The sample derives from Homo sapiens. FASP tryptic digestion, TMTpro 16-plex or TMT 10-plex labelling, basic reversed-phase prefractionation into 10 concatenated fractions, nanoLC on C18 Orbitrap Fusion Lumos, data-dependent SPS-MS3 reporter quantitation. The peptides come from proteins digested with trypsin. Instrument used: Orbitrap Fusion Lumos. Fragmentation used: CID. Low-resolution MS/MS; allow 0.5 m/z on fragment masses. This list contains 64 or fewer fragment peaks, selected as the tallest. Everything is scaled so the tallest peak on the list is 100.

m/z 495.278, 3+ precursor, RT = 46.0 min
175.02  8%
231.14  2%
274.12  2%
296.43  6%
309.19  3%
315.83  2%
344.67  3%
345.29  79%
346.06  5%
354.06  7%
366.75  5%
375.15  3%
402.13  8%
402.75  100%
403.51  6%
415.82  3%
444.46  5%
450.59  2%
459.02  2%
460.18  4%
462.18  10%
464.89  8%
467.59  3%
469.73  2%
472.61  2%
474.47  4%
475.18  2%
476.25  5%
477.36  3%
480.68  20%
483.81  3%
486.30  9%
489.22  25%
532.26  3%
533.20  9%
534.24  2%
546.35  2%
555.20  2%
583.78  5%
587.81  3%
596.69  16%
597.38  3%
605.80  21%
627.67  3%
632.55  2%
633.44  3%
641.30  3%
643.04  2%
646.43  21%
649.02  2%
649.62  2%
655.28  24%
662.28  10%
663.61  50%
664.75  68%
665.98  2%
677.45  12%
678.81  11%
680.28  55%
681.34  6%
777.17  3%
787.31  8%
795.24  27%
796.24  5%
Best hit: [TMTpro]-RLN[Deamidated]DFASTVR
How sure: 90%
Modifications: a TMTpro tag on the N-terminus and deamidation on N3; Molecular formula: C58[13C]7H107N17[15N]2O20; Calculated monoisotopic mass: 1482.8115 Da; Intensity explained: 59%; Protein: Cytochrome c oxidase subunit 5A, mitochondrial (COX5A, P20674); Residues: 98-107; Precursor neutral mass: 1482.812 Da
Assignments:
m/z 175.02: y1
m/z 274.12: y2
m/z 375.15: y3
m/z 462.18: y4
m/z 533.20: y5
m/z 680.28: y6
m/z 795.24: y7
m/z 345.29: b3++
m/z 402.75: b4++
m/z 476.25: b5++
m/z 555.20: b7++
m/z 605.80: b8++
m/z 655.28: b9++
m/z 662.28: y6-H2O
m/z 787.31: b4-NH3
m/z 596.69: b8-H2O++
m/z 646.43: b9-H2O++
m/z 489.22: p-H2O+++
m/z 534.24: y5 isotope
m/z 681.34: y6 isotope
m/z 796.24: y7 isotope